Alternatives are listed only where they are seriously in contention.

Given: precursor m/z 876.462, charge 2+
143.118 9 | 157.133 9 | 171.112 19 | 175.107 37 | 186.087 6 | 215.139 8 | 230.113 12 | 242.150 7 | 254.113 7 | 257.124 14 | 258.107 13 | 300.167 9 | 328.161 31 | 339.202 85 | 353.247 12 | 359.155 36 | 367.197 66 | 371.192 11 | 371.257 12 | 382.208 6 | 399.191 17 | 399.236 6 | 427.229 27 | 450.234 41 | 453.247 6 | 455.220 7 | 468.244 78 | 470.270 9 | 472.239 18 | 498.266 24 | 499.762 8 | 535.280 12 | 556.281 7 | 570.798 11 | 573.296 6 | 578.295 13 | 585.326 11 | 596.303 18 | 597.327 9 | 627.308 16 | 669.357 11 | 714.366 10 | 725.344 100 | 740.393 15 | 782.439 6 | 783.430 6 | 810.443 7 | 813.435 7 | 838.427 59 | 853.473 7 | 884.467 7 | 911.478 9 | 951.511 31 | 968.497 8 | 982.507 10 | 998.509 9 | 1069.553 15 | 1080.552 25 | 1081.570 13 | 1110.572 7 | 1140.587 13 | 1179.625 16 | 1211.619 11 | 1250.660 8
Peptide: (pyro)-QAAITQEILEVAGGAAAVG, probability 99%
Theoretical neutral mass: 1750.9101 Da
Explained intensity: 64%
Residues the ladder does not order: Q1-A3, G13-A17, V18-G19
Annotation:
y2	175.107
y8	573.296
b3	254.113
b4	367.197
b5	468.244
b6	596.303
b7	725.344
b8	838.427
b9	951.511
b10	1080.552
b11	1179.625
b12	1250.660
b5-18	450.234
b6-18	578.295
a4	339.202
internal VA-28	143.118
internal VA	171.112
internal AGG	186.087
internal IT	215.139
internal TQ	230.113
internal AAV	242.150
internal AGGA	257.124
internal QE	258.107
internal TQE	359.155
internal QEI	371.192
internal ITQE	472.239

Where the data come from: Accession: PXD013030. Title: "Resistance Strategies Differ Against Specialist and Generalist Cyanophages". Peptides were generated by digestion with trypsin. Instrument used: Q Exactive. Fragmentation used: HCD.